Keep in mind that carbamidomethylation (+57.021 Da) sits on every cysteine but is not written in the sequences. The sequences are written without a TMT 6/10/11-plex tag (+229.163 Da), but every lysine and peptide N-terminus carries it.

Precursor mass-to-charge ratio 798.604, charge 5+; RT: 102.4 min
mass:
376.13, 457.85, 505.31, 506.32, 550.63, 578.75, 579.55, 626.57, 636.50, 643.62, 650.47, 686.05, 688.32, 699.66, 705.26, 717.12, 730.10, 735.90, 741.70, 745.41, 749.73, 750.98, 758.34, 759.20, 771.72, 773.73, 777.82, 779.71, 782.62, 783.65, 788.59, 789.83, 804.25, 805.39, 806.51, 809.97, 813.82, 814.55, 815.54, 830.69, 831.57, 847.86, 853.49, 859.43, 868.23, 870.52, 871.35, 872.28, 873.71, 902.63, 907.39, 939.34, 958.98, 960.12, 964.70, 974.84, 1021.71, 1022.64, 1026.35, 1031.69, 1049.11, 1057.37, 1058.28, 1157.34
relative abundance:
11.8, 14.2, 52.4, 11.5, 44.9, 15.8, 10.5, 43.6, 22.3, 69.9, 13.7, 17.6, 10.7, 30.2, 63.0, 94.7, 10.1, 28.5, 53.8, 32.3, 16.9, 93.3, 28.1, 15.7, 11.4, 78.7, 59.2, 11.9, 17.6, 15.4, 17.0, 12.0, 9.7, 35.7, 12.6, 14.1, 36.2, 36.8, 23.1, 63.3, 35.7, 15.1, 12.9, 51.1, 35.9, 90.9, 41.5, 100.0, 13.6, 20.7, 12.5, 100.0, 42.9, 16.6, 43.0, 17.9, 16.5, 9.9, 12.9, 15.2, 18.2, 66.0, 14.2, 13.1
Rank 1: TNRLAELEEFINGPNNAHIQQVGDRCYDEK
Chance of being right: 0.99
Elemental formula: C165[13C]8H272N48[15N]2O56S | Calculated monoisotopic mass: 3987.9903 Da | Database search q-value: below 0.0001 | Neutral mass: 3987.984 Da | Stretches of unproven order: T1-E6, L7-E8, G13-N15, G23-D28
Annotation:
- 376.13: y(1)
- 457.85: b(6)^2+
- 505.31: y(2)
- 506.32: y(2) M+1
- 578.75: b(8)^2+
- 636.50: y(8)^2+
- 643.62: b(9)^2+
- 686.05: y(9)^2+
- 688.32: y(15)^3+
- 717.12: b(10)^2+
- 750.98: b(18)^3+
- 773.73: b(11)^2+
- 788.59: b(19)^3+
- 830.69: b(12)^2+
- 870.52: y(12)^2+
- 964.70: b(15)^2+
- 1021.71: b(16)^2+
- 1031.69: y(15)^2+
- 1057.37: b(17)^2+

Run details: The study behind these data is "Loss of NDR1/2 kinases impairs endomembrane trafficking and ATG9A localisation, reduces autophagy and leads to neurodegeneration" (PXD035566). The biological material was derived from Mus musculus. Experimental condition: strain: C57BL/6J background; material: hippocampus; time: postnatal day 20; extract: total proteome (phospho-enrichment flow-through), high-pH reversed-phase fraction; tmt mix: 5 control and 5 Ndr1/2 double knockout hippocampi; fraction: high-pH fraction 4. The proteins had been digested by trypsin. Instrument = Orbitrap Eclipse; fragmentation = CID. MS2 resolution: low (0.5 m/z tolerance).